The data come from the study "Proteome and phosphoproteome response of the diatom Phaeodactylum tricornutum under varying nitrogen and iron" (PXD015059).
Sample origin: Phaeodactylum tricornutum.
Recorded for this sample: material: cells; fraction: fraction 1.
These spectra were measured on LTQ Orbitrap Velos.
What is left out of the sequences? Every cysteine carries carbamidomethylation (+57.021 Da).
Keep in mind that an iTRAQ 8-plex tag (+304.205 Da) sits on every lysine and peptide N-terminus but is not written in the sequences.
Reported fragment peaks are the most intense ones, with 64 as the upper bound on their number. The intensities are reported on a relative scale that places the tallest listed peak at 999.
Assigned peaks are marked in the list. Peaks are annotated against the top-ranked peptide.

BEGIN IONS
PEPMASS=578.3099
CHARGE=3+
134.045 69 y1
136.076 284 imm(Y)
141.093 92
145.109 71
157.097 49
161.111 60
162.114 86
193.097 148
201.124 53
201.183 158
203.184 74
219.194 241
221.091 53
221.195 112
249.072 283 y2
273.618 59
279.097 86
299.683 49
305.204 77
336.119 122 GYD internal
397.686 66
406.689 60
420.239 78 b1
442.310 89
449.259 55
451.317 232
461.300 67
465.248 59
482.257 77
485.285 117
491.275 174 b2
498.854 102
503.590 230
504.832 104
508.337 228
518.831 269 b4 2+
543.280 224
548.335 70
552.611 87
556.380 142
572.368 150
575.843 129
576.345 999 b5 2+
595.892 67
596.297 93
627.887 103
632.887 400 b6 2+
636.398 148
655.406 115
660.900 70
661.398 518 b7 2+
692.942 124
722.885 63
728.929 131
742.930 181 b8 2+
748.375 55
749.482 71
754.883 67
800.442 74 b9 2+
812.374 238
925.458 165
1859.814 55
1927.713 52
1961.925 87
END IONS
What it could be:
1. DAIKDIGYDD, very high, 99%
Mods: only the fixed ones; Molecular formula: C62[13C]14H121N17[15N]2O26; Calculated monoisotopic mass: 1731.9141 Da; Precursor error: -3.6 ppm; Cleavages seen: 8 of 9; Order not shown by the fragments: I3-K4